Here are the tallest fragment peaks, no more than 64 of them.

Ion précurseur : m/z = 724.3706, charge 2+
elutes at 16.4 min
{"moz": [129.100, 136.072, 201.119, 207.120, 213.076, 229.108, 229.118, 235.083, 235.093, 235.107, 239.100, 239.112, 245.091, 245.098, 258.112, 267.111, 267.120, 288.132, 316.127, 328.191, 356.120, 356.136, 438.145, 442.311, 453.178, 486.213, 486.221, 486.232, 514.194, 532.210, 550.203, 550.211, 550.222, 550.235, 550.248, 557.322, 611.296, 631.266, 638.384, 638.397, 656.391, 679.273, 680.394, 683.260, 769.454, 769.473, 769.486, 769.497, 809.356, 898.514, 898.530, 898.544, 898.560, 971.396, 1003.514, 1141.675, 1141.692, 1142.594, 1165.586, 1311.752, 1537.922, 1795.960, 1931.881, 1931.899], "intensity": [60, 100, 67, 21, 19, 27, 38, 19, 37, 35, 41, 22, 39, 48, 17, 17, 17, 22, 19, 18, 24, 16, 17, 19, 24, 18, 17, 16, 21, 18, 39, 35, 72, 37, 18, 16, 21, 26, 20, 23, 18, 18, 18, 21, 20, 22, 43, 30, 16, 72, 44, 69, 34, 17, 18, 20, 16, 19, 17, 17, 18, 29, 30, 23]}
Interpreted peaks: 201.119 a2, 229.118 b2, 235.093 y2, 288.132 y3-H2O, 328.191 b3, 442.311 internal IVKT, 453.178 y4, 486.221 y5-CH4SO, 532.210 y5-H2O, 550.222 y5, 557.322 b5, 638.384 b6-H2O, 656.391 b6, 679.273 y6, 769.486 b7, 898.530 b8, 1142.594 b10
What it could be:
- DIVKTVIEPM(ox)ASE (confidence 0.99)
Modifications: oxidation on M10; Elemental formula: C62H106N14O23S; Mass error: -0.7 ppm; Order not shown by the fragments: D1-I2, K4-T5, S12-E13

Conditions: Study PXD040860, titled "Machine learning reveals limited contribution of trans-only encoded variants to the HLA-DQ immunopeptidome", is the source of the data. Sampled organism(s): Homo sapiens. Recorded for this sample: run type: fraction series; strain: IHW09060; material: HLA-homozygous B lymphoblastoid cells; medium: RPMI with 15% fetal bovine serum and sodium pyruvate; extract: HLA-DQ-bound peptides (SPVL3 antibody affinity eluate); fraction: RP-HPLC fraction 21. Enzyme: none (no digestion step). Analysis was carried out on TripleTOF 5600.